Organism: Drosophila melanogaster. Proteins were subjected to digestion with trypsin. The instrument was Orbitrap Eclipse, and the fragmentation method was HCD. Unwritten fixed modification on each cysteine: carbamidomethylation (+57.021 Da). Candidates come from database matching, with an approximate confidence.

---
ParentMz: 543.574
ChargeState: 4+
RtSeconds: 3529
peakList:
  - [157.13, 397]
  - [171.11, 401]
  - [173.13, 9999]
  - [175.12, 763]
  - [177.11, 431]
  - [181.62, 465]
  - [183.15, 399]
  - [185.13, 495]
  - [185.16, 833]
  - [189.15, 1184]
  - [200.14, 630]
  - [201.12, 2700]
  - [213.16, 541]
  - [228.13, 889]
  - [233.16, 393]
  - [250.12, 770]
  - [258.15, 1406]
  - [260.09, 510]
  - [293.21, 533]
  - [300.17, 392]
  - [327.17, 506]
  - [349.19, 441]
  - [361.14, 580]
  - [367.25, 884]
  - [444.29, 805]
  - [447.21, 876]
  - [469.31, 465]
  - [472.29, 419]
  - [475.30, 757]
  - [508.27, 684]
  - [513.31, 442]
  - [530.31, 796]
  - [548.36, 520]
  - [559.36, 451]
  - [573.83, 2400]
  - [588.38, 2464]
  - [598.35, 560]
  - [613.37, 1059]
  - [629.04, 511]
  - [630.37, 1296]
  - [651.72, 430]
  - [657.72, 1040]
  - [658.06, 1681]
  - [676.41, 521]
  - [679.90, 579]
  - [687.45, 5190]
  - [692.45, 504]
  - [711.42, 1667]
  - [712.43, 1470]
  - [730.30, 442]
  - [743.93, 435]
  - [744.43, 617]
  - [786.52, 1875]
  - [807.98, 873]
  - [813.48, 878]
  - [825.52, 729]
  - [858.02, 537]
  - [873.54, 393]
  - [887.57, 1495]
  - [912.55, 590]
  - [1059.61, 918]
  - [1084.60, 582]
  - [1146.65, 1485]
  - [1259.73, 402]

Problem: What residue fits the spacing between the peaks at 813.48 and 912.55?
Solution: A difference of 99.07 is observed; it matches valine (V), residue mass 99.07.

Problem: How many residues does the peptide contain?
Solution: The peptide has 21 residues.

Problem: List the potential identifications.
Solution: SLSGIVKQVLSGDTVVIRATK
Match probability: 99%

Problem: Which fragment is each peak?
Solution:
475.30,y4
588.38,y5 +I
687.45,y6 +V
786.52,y7 +V
887.57,y8 +T
444.29,y8^2
1059.61,y10 +GD
530.31,y10^2
1146.65,y11 +S
573.83,y11^2
1259.73,y12 +L
630.37,y12^2
679.90,y13^2 +V
743.93,y14^2 +Q
807.98,y15^2 +K
657.72,y19^3
201.12,b2 +SL
813.48,b8
912.55,b9 +V
327.17,b4-H2O
173.13,a2
171.11,internal GI
185.16,internal IV-CO
200.14,internal QV-CO
213.16,internal IV
228.13,internal QV
258.15,internal LSG
260.09,internal SGD
361.14,internal SGDT
469.31,internal IVKQ
658.06,y19^3 isotope
744.43,y14^2 isotope

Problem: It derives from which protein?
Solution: Staphylococcal nuclease domain-containing protein 1 (Tudor-SN, Q9W0S7), residues 24 to 44.

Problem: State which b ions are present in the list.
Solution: b2, b8 and b9.